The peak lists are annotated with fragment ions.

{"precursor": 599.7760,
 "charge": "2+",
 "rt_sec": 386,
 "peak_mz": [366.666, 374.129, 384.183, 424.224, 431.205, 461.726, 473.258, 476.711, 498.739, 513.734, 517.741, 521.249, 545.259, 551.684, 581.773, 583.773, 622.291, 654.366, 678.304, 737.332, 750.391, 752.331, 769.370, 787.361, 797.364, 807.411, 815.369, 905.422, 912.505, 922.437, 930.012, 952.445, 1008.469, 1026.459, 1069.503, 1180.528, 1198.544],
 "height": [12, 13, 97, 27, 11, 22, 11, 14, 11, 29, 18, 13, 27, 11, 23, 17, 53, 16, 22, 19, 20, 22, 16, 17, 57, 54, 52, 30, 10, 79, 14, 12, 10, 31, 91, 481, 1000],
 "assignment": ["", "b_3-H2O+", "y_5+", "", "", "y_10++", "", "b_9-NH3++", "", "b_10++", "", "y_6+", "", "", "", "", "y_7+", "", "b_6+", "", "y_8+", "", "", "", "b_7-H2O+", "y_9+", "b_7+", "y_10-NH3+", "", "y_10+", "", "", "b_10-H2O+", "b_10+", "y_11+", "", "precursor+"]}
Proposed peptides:
1. EFDGKTHPGGPG | 0.99
Matched intensity: 68% | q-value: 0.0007 | Observed mass: 1197.537 Da | Specificity: one end was not made by the enzyme | Stretches of unproven order: P8-G10, P11-G12

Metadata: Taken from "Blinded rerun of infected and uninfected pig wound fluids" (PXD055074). The material is from Sus scrofa domesticus. The sample: material: wound fluid from dressing; time: 24 hours post infection (day 1); extract: endogenous peptides (30 kDa filtrate). Proteolysis: trypsin. Spectrometer: timsTOF HT.